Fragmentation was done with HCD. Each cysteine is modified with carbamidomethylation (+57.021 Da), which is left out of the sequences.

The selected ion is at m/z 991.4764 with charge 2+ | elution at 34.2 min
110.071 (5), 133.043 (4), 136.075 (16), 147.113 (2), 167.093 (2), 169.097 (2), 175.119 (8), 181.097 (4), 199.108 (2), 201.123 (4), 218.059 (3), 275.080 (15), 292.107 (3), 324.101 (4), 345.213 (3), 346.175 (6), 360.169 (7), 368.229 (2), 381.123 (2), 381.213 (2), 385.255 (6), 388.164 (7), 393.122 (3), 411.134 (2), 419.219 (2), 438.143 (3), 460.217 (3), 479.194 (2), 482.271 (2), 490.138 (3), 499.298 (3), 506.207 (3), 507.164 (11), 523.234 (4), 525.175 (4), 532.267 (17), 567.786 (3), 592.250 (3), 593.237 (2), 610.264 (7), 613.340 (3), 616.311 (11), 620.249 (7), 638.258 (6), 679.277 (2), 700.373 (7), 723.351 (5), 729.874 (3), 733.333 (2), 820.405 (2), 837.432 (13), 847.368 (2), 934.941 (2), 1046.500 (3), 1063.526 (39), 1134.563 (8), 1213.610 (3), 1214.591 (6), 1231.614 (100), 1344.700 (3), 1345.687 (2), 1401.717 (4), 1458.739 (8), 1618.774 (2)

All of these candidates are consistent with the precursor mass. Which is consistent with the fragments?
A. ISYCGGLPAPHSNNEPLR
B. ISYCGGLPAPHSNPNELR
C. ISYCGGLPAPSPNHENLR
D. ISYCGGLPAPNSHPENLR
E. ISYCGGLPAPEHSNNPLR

(E)
Matched b and y ion counts: 16 for A, 15 for B, 15 for C, 15 for D and 20 for E.

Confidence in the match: near certain
Interpreted peaks:
immonium H	110.071
immonium C(cam)	133.043
immonium Y	136.075
int(PA)	169.097
y1	175.119
b2	201.123
int(CG)	218.059
int(CGG)	275.080
int(YC)	324.101
b3-H2O	346.175
y3-NH3	368.229
int(YCG)	381.123
y3	385.255
int(CGGL)	388.164
int(SYC-H2O)	393.122
int(SYC)	411.134
int(YCGG)	438.143
y4-NH3	482.271
y4	499.298
b4-H2O	506.207
y9++	532.267
y10++	567.786
a6	610.264
y5	613.340
y11++	616.311
b6-H2O	620.249
b6	638.258
int(PEHSNN)	679.277
y6	700.373
y14++	729.874
b7-H2O	733.333
y7-NH3	820.405
y7	837.432
y17++	934.941
y9-NH3	1046.500
y9	1063.526
y10	1134.563
y11-H2O	1213.610
y11-NH3	1214.591
y11	1231.614
y12	1344.700
y13	1401.717
y14	1458.739
y15	1618.774